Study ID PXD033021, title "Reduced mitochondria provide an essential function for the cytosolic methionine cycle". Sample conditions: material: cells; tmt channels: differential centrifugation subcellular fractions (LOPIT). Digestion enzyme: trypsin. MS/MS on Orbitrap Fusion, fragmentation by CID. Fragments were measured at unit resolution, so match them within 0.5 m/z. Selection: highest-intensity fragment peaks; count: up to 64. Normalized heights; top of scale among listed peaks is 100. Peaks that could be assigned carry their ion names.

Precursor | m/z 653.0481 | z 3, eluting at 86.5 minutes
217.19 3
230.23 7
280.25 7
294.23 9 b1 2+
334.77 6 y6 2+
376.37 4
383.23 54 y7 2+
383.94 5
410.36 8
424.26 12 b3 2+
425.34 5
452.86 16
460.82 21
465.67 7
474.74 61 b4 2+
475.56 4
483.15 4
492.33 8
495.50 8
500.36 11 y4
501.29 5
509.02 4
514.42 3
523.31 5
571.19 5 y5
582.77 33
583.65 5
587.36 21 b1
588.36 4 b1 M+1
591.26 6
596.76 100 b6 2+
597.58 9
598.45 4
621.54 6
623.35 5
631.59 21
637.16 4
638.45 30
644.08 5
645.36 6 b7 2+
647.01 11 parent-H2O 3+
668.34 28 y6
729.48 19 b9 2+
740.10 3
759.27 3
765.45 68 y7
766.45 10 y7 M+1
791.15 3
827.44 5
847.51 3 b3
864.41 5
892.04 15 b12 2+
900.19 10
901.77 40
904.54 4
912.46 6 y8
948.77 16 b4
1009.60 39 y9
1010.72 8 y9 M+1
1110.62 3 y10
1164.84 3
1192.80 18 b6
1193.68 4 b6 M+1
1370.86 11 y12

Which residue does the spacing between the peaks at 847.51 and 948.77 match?
The spacing comes out at 101.26. That corresponds to threonine (T), residue mass 101.05.

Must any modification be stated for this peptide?
Affirmative: a TMT 6/10/11-plex tag on the N-terminus and a TMT 6/10/11-plex tag on K1.

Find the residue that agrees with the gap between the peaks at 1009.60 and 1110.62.
That is a gap of 101.02, so it matches threonine (T) (residue mass 101.05).

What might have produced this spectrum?
(tmt)-K(tmt)PYTPFPPAPVER (confidence 0.99)

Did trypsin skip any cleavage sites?
No site was missed.

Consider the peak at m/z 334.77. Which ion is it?
m/z 334.77: y6 2+, the last 6 residues (PAPVER), charge 2+.

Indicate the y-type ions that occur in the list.
y4, y5, y6, y7, y8, y9, y10 and y12.

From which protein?
KRR1 small subunit processome component (PAPYR_3684, A0ABQ8UPA3), residues 282 to 294.